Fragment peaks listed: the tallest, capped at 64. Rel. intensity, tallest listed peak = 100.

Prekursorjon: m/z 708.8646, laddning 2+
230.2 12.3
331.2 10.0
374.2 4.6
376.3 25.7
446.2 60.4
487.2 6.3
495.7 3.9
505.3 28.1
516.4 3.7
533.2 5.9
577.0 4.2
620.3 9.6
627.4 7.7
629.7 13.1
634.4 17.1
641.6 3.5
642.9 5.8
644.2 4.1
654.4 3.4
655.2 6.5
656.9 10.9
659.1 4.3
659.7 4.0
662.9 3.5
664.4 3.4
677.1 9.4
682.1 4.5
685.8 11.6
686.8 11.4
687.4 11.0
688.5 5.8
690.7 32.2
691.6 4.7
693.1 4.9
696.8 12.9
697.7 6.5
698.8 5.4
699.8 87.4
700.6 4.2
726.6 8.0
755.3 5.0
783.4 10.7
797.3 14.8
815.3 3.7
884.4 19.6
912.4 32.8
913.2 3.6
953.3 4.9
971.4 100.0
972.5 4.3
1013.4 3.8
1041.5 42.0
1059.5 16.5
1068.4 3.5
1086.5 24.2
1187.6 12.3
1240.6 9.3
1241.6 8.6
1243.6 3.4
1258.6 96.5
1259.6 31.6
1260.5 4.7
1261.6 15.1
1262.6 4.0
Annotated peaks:
- 376.3: y1
- 634.4: y3
- 797.3: y4
- 884.4: y5
- 971.4: y6
- 1086.5: y7
- 331.2: b1
- 446.2: b2
- 533.2: b3
- 620.3: b4
- 783.4: b5
- 912.4: b6
- 1041.5: b7
- 487.2: y2-18
- 1068.4: y7-18
- 755.3: a5
- 505.3: y2 or a3
- 699.8: p-18(2+)
- 913.2: b6 isotope
- 972.5: y6 isotope
Possible peptides: {"[TMT6plex]-TDSSYEEK[TMT6plex]": "99%"}
Modified residues: a TMT 6/10/11-plex tag on the N-terminus and a TMT 6/10/11-plex tag on K8
Formula: C55[13C]8H99N11[15N]2O23
Monoisotopic mass: 1415.7186 Da
Precursor mass error: -2.8 ppm
Bonds covered: 7 of 7
Neutral mass: 1415.715 Da

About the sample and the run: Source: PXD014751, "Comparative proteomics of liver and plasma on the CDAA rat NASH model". Sample: Rattus norvegicus. Recorded for this sample: strain: Han Wistar (RjHan:WI); time: 12 weeks on diet; diet: CDAA and CSAA animals mixed in one TMT plex. Protease for the digest: trypsin. Instrument: Orbitrap Fusion Lumos; fragmentation: CID. Low-resolution MS/MS; allow 0.5 m/z on fragment masses.